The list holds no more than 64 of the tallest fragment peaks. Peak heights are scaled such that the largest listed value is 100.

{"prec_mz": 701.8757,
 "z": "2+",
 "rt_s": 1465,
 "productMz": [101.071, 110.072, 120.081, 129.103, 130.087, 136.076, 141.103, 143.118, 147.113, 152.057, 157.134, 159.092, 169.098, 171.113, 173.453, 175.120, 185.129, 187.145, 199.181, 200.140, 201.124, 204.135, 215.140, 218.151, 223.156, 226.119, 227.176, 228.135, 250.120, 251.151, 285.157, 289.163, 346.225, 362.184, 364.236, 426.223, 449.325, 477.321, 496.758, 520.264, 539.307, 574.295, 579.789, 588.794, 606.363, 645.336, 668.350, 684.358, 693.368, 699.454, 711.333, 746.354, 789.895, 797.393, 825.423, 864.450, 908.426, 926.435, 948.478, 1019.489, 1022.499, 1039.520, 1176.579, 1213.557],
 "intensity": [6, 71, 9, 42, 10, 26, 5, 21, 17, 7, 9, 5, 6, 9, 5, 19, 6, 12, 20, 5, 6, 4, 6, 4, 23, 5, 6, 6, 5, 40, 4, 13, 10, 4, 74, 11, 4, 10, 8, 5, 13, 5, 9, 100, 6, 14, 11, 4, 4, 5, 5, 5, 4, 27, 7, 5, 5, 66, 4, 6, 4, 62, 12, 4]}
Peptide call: LLHLEEELHNR
Estimated probability: 99%
Not ruled out: none
Mods: none
Elemental formula: C61H99N19O19
Calculated monoisotopic mass: 1401.7365 Da
Bond coverage: 10 of 10
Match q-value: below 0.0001
Measured neutral mass: 1401.737 Da
Identified fragments: 110.072 imm H, 175.120 y1, 199.181 a2, 223.156 LH-CO internal, 227.176 b2, 251.151 LH internal, 289.163 y2, 346.225 b3-H2O, 364.236 b3, 426.223 y3, 449.325 a4, 477.321 b4, 520.264 y8++, 539.307 y4, 579.789 y9-H2O++, 588.794 y9++, 606.363 b5, 645.336 y10++, 668.350 y5, 693.368 precursor-NH3++, 797.393 y6, 864.450 b7, 908.426 y7-H2O, 926.435 y7, 1022.499 y8-NH3, 1039.520 y8, 1176.579 y9

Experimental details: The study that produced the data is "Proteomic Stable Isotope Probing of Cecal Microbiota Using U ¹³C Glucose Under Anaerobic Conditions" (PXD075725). Experimental condition: organism: mouse cecal microbiota; treatment: 100% U-13C glucose labelling; medium: deoxygenated M9 medium with 0.3 g/L sodium thioglycolate; setting: anaerobic incubation. Digestion of the proteins employed trypsin. Instrument and fragmentation method: Orbitrap Fusion Lumos, HCD.